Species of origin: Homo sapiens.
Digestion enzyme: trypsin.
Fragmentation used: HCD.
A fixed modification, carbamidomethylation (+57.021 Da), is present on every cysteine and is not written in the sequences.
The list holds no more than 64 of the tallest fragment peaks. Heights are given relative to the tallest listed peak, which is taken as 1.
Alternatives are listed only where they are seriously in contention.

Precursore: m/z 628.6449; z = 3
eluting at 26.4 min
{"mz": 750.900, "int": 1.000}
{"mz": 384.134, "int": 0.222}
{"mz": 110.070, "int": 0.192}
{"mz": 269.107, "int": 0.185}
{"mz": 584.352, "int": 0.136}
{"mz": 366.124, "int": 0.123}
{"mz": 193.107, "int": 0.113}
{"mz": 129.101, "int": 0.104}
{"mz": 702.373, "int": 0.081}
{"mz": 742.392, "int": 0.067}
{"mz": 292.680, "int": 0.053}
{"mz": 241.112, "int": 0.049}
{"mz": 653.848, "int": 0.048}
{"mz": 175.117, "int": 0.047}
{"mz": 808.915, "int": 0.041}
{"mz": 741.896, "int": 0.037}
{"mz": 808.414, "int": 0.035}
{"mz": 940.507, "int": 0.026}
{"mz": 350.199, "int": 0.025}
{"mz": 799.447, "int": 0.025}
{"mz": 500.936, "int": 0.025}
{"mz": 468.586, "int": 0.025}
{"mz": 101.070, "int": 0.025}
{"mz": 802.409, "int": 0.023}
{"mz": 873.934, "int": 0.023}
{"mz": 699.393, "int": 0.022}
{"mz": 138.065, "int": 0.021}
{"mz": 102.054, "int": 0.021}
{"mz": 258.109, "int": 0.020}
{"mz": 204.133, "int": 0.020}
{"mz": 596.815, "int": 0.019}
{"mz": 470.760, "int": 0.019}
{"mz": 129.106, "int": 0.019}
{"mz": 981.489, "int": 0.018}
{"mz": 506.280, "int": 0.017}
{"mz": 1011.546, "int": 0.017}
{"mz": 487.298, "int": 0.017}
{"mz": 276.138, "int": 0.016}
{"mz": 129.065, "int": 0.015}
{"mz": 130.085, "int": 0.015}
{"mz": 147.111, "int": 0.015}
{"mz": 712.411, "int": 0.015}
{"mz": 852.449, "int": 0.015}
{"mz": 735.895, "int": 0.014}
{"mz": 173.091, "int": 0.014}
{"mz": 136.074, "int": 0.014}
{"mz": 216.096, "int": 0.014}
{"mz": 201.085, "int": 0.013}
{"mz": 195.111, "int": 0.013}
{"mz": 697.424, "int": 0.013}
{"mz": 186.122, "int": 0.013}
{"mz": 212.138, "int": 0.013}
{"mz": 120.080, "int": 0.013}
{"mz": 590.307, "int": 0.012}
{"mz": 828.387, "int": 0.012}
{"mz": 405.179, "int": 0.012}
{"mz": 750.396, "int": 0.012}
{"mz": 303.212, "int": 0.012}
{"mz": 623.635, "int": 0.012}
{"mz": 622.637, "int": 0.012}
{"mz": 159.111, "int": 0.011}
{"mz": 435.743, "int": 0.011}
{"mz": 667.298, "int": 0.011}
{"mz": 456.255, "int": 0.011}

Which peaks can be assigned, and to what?
Q immonium 101.070 | H immonium 110.070 | y1 175.117 | int(PP) 195.111 | a2 241.112 | b2 269.107 | y6 2+ 350.199 | b3-H2O 366.124 | b3 384.134 | y4 456.255 | y14 3+ 500.936 | p-H2O 3+ 622.637 | y12 2+ 653.848 | y6 699.393 | y13 2+ 702.373 | y14-H2O 2+ 741.896 | y14-NH3 2+ 742.392 | y14 2+ 750.900 | y15 2+ 808.414 | y15 2+ 13C 808.915 | y16 2+ 873.934

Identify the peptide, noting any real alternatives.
{"HMDPPPAPVQDRSPSPR": "high"}